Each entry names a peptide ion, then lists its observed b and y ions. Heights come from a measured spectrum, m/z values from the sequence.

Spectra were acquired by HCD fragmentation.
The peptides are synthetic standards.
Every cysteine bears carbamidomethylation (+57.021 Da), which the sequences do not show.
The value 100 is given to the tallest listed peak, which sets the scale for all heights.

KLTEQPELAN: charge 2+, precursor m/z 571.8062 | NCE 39
```
133.061 : 100.0 (y1+)
204.098 : 26.8 (y2+)
242.186 : 5.4 (b2+)
300.671 : 3.6 (b5++)
317.182 : 2.8 (y3+)
343.234 : 4.4 (b3+)
349.198 : 2.0 (b6++)
413.719 : 0.9 (b7++)
446.225 : 0.3 (y4+)
472.277 : 3.6 (b4+)
543.277 : 4.8 (y5+)
600.335 : 25.5 (b5+)
697.388 : 1.6 (b6+)
826.430 : 20.4 (b7+)
939.515 : 6.0 (b8+)
1010.552 : 2.4 (b9+)
```

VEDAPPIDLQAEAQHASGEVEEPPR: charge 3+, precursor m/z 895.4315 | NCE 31
```
175.119 : 11.6 (y1+)
229.118 : 13.6 (b2+)
272.172 : 5.2 (y2+)
344.145 : 31.6 (b3+)
369.224 : 100.0 (y3+)
415.182 : 35.2 (b4+)
498.267 : 22.5 (y4+)
604.289 : 12.8 (y11++)
627.310 : 14.2 (y5+)
703.837 : 5.3 (y13++)
726.378 : 18.0 (y6+)
768.358 : 3.2 (y14++)
803.876 : 10.8 (y15++)
855.421 : 5.4 (y7+)
867.906 : 8.4 (y16++)
886.926 : 7.2 (b17++)
912.442 : 18.0 (y8+)
924.448 : 24.5 (y17++)
981.961 : 10.1 (y18++)
999.474 : 45.2 (y9+)
1070.511 : 64.2 (y10+)
1158.535 : 10.5 (b22++)
1207.570 : 27.8 (y11+)
1228.588 : 9.9 (y23++)
1335.629 : 12.8 (y12+)
1406.666 : 21.4 (y13+)
1535.708 : 9.0 (y14+)
1606.746 : 11.7 (y15+)
```

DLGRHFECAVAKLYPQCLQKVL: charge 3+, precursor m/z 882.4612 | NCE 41
```
132.102 : 9.7 (y1+)
229.118 : 10.8 (b2+)
231.170 : 7.9 (y2+)
286.140 : 7.4 (b3+)
359.265 : 7.7 (y3+)
363.688 : 13.4 (b6++)
428.209 : 33.1 (b7++)
442.241 : 28.5 (b4+)
508.224 : 91.2 (b8++)
543.743 : 100.0 (b9++)
579.300 : 36.1 (b5+)
593.277 : 25.6 (b10++)
628.796 : 20.5 (b11++)
692.843 : 12.1 (b12++)
726.368 : 9.4 (b6+)
749.385 : 32.9 (b13++)
855.411 : 39.4 (b7+)
943.473 : 8.6 (b16++)
985.550 : 9.9 (y8+)
1015.441 : 9.7 (b8+)
1086.479 : 20.2 (b9+)
1185.547 : 27.9 (b10+)
1256.584 : 29.3 (b11+)
```

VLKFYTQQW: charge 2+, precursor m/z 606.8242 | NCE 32
```
205.097 : 100.0 (y1+)
213.160 : 24.4 (b2+)
333.156 : 15.9 (y2+)
488.323 : 22.9 (b4+)
651.386 : 15.9 (b5+)
880.493 : 14.0 (b7+)
1000.489 : 17.8 (y7+)
```

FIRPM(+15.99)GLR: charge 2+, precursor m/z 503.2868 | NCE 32
```
175.119 : 100.0 (y1+)
261.160 : 22.5 (b2+)
345.224 : 6.3 (y3+)
373.211 : 8.1 (y6++)
417.261 : 41.2 (b3+)
429.753 : 8.2 (y7++)
589.313 : 39.3 (y5+)
661.349 : 6.2 (b5+)
718.370 : 8.8 (b6+)
831.455 : 19.3 (b7+)
```

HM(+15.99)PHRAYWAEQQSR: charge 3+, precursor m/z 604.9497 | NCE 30
```
175.119 : 2.7 (y1+)
285.102 : 15.0 (b2+)
359.678 : 1.1 (y6++)
390.210 : 1.0 (y3+)
518.268 : 2.7 (y4+)
548.251 : 1.3 (b8++)
583.769 : 1.8 (b9++)
647.311 : 2.3 (y5+)
647.818 : 2.2 (y10++)
716.347 : 1.7 (y11++)
718.348 : 3.5 (y6+)
764.874 : 100.0 (y12++)
838.392 : 11.3 (y13++)
904.427 : 2.0 (y7+)
1067.490 : 1.4 (y8+)
1138.528 : 2.0 (y9+)
```

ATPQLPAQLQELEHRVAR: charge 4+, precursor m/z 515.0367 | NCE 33
```
173.092 : 17.2 (b2+)
175.119 : 9.4 (y1+)
319.696 : 13.9 (y5++)
345.224 : 1.6 (y3+)
379.876 : 1.8 (y9+++)
384.217 : 3.4 (y6++)
417.570 : 4.1 (y10+++)
440.759 : 21.7 (y7++)
505.281 : 49.5 (y8++)
511.287 : 2.1 (b5+)
516.286 : 12.5 (y13+++)
553.981 : 6.3 (y14+++)
569.310 : 83.8 (y9++)
608.340 : 7.7 (b6+)
625.852 : 69.9 (y10++)
629.018 : 11.6 (y16+++)
638.385 : 4.8 (y5+)
689.881 : 12.4 (y11++)
725.400 : 12.3 (y12++)
773.926 : 100.0 (y13++)
807.436 : 1.4 (b8+)
830.468 : 44.8 (y14++)
894.497 : 9.4 (y15++)
1009.554 : 1.0 (y8+)
```